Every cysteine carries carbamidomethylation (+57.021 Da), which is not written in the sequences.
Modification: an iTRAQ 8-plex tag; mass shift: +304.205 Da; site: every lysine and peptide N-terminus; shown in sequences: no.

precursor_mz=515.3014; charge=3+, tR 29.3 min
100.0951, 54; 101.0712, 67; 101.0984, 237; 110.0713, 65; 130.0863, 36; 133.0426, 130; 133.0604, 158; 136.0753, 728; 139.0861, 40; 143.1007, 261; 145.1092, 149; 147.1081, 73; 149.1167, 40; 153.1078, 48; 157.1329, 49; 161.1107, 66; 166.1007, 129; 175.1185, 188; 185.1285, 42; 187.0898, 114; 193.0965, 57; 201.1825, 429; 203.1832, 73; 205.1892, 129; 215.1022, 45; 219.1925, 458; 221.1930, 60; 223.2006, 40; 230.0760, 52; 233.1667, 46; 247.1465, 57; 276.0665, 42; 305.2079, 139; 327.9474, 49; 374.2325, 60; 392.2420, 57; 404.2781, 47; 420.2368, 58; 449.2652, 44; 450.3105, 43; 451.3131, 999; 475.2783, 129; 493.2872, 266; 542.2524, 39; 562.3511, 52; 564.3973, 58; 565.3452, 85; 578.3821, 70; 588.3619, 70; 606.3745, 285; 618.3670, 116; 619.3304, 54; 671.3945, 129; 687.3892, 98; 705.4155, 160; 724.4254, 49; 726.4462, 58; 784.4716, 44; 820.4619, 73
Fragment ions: Imm-C(cam) = 133.0426, tag ion = 305.2079, b1 = 392.2420, y1 = 451.3131, b2-H2O = 475.2783, b2 = 493.2872, y2 = 564.3973, a3 = 578.3821, b3-H2O = 588.3619, b3 = 606.3745, y3 = 724.4254, b5 = 820.4619
Ranking:
1. STIVDCLK | confident, 99%
Modifications: only the fixed ones
Chemical formula: C53[13C]14H118N16[15N]2O20S
Calculated monoisotopic mass: 1542.8901 Da
Precursor error: -5.0 ppm

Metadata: The proteins had been digested by trypsin. MS used: Q Exactive.